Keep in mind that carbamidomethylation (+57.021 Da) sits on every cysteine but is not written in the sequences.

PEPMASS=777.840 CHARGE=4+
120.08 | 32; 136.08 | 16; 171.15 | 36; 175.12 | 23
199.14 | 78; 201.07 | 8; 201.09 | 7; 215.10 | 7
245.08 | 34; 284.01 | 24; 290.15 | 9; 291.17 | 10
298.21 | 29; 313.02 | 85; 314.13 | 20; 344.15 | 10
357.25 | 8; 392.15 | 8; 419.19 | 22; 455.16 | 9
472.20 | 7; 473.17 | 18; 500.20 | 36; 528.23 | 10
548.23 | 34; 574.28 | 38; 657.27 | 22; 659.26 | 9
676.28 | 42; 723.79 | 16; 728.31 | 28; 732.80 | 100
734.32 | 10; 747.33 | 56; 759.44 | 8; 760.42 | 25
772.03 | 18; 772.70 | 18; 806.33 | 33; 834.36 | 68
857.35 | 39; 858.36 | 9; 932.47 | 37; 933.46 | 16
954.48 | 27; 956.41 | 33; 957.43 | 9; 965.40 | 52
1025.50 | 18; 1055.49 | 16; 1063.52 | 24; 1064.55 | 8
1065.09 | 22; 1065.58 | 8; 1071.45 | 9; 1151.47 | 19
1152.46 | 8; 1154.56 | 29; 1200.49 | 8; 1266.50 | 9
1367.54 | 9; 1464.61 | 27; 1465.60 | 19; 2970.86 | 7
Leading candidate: VVVPATEEEAEVDEFPTDGEMSAQEEDR (99%)
Theoretical neutral mass: 3107.3401 Da | Matched intensity: 57% | Taxon: Homo sapiens
Peak labels:
ion	m/z
F immonium	120.08
a2	171.15
y1	175.12
b2	199.14
internal EA	201.09
internal VD	215.10
internal DE	245.08
y2	290.15
b3	298.21
internal PTD	314.13
internal EVD	344.15
internal DEF	392.15
y3	419.19
internal PTDGE	500.20
internal PATEE	528.23
y4	548.23
internal PATEEE	657.27
y5-NH3	659.26
y5	676.28
y13-H2O 2+	723.79
y13 2+	732.80
y6	747.33
y14 2+	806.33
y7	834.36
b9	954.48
y8	965.40
y10	1151.47
b11	1154.56
y12	1367.54

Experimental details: Organism(s): Homo sapiens. Digestion was done with trypsin. Fragmentation mode: HCD.